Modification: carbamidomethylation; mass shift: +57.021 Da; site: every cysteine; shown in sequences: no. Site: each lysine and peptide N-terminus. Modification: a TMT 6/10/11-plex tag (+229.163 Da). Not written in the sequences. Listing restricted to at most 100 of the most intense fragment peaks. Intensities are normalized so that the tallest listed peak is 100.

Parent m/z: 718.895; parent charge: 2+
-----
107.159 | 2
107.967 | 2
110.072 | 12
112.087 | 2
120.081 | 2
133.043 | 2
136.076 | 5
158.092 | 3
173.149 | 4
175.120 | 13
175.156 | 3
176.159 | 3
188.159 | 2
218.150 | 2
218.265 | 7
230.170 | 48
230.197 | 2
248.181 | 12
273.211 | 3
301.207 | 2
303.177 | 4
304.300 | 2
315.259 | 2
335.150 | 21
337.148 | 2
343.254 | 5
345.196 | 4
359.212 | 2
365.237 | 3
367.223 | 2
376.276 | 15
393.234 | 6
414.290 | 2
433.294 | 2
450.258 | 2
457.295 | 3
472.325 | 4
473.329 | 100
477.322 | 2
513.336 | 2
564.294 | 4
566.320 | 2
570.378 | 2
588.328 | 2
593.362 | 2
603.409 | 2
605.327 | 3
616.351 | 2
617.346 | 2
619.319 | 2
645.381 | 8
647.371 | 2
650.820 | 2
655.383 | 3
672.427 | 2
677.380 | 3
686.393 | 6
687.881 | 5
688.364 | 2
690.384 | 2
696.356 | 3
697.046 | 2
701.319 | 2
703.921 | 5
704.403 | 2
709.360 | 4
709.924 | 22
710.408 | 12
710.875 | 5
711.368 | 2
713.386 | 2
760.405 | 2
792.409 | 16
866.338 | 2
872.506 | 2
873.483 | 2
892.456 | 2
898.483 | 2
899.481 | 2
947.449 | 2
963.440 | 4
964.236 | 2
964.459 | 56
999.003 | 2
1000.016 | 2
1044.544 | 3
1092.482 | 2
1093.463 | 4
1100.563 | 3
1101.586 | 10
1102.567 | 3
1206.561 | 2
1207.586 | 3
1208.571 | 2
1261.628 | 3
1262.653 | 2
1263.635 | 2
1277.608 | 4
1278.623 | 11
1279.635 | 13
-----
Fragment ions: Imm-Y (136.076); tag ion (230.170); a1 (365.237); y1 (376.276); b1 (393.234); b2 (450.258); y2 (473.329); b3 (564.294); y4 (645.381); b4 (677.380); y5 (760.405); b5 (792.409); y6 (873.483); b7-NH3 (947.449); b7 (964.459); y8 (1044.544)
Call: YGNLDGDPK (99%)
Elemental formula: C58[13C]8H103N13[15N]2O20; Calculated monoisotopic mass: 1435.7713 Da; From protein: Myotubularin related protein 7 (Mtmr7, A0A8I6GGY0); Location: 409-417

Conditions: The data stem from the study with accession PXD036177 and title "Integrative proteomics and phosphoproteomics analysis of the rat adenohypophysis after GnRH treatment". Sample origin: Rattus norvegicus. The sample: material: adenohypophysis; multiplexed conditions: negative control and GnRH (gonadorelin) treated. For digestion, trypsin was used. For these measurements the instrument was Q Exactive HF and fragmentation was done by HCD.